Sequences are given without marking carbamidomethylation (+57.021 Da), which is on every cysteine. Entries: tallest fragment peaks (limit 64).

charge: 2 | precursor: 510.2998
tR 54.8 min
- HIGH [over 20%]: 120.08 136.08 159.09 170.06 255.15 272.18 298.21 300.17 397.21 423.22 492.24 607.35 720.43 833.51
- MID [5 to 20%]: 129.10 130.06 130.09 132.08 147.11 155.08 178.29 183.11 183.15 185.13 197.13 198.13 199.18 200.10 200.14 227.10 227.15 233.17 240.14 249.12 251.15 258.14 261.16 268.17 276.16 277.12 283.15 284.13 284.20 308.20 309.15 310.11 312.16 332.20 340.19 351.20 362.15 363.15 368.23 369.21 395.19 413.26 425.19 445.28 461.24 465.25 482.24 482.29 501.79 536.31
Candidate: WLLALFEK
Confidence in the match: 99%
PTMs: none | Theoretical neutral mass: 1018.5852 Da | Matched intensity: 53% | Protein: 24-hydroxycholesterol 7-alpha-hydroxylase (Cyp39a1, Q9JKJ9) | Position in protein: 224-231 | Protein's organism: Mus musculus | Observed mass: 1018.585 Da | Stretches of unproven order: none
Fragment assignments: 120.08 immonium F, 129.10 y1-H2O, 130.09 y1-NH3, 147.11 y1, 159.09 immonium W, 185.13 internal-LA, 249.12 internal-FE-CO, 258.14 y2-H2O, 272.18 a2, 276.16 y2, 277.12 internal-FE, 298.21 internal-LLA, 300.17 b2, 332.20 internal-ALF, 413.26 b3, 423.22 y3, 445.28 internal-LALF, 461.24 internal-ALFE, 501.79 precursor-NH3²⁺, 536.31 y4, 607.35 y5, 720.43 y6, 833.51 y7

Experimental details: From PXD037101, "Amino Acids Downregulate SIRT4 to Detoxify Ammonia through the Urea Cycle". The analysed material came from Mus musculus. Conditions of this sample: material: liver; extract: carbamyl-lysine peptide immunoenrichment. Digestion protease: trypsin. Acquired on Orbitrap Fusion Lumos with HCD.